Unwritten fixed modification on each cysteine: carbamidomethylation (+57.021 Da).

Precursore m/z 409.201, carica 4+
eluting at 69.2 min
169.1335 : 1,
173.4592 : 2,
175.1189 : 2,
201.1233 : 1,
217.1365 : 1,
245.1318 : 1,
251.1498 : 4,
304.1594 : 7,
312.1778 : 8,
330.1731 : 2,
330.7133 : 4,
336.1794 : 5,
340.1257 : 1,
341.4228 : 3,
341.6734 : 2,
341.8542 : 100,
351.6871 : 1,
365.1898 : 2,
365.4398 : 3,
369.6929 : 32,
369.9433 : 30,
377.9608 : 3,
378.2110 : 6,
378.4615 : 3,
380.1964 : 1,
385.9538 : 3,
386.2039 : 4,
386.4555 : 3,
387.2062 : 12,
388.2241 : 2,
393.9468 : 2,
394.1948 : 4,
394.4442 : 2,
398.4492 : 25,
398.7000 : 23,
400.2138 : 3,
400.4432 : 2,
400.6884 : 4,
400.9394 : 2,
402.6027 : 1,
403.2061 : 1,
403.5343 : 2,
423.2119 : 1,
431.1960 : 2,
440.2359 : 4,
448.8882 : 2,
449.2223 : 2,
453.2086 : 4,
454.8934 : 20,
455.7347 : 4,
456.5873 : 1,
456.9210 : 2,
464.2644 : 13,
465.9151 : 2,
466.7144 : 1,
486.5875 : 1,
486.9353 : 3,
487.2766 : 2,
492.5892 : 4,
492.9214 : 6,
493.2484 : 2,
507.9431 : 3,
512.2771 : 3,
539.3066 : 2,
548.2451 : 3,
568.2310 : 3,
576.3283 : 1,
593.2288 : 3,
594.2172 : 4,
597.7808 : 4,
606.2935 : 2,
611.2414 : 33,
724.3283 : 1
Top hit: (carb)-DIHSDLHAYVQHR
Est. probability: 75%
Alternatives: nothing close
Neutral mass: 1632.775 Da
Peak identities: 175.1189 [y1] | 312.1778 [y2] | 440.2359 [y3] | 539.3066 [y4] | 351.6871 [y5++] | 387.2062 [y6++] | 455.7347 [y7++] | 304.1594 [y7+++] | 512.2771 [y8++] | 341.8542 [y8+++] | 380.1964 [y9+++] | 454.8934 [y11+++] | 341.4228 [y11++++] | 492.5892 [y12+++] | 369.6929 [y12++++] | 611.2414 [b5] | 724.3283 [b6] | 431.1960 [b7++] | 466.7144 [b8++] | 548.2451 [b9++] | 597.7808 [b10++] | 423.2119 [y3-NH3] | 593.2288 [b5-H2O] | 251.1498 [internal IH] | 340.1257 [internal HSD] | 453.2086 [internal IHSD] | 341.6734 [y11++++ iso1] | 369.9433 [y12++++ iso1] | 492.9214 [y12+++ iso1]

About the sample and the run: Organism of origin: Mus musculus. Conditions of this sample: run type: fraction series; strain: C57BL/6; material: hippocampus; extract: synaptosome fraction; treatment: DSSO cross-linking; fraction: SCX fraction 19. Protein cleavage by trypsin. Data were collected with CID fragmentation on LTQ Orbitrap Elite.